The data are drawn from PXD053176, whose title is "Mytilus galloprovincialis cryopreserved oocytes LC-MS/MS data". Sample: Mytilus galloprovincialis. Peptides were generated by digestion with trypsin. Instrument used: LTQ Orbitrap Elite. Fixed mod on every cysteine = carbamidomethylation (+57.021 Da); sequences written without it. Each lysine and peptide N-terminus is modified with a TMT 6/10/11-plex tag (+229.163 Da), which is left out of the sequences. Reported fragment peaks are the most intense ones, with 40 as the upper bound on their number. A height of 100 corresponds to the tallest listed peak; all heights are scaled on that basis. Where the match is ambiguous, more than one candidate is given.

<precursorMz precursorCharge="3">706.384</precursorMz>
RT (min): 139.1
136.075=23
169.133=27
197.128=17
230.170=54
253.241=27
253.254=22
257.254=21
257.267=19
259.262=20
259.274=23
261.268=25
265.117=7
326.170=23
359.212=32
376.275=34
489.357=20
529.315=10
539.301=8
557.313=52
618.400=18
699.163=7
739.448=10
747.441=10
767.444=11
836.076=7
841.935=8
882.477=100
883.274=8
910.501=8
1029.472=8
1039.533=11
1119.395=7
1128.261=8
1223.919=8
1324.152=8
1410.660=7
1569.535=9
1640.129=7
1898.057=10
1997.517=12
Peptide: EPTPIDPVEYEELK
Est. probability: 0.99
Formula: C91[13C]8H155N17[15N]2O31; Calculated monoisotopic mass: 2116.1345 Da; Intensity explained: 63%; Backbone bonds with an ion: 10 of 13; Species: Mytilus galloprovincialis; Observed mass: 2116.130 Da; Order taken from the database: P2-T3, P4-I5, P7-V8
Fragment assignments: {"136.08": "immonium Y", "169.13": "internal PV-CO", "197.13": "internal PV", "230.17": "cleaved tag", "326.17": "internal PID", "359.21": "b(1)", "376.28": "y(1)", "489.36": "y(2)", "529.32": "a(3)", "539.30": "b(3)-H2O", "557.31": "b(3)", "618.40": "y(3)", "739.45": "a(5)", "747.44": "y(4)", "767.44": "b(5)", "882.48": "b(6)", "910.50": "y(5)", "1039.53": "y(6)"}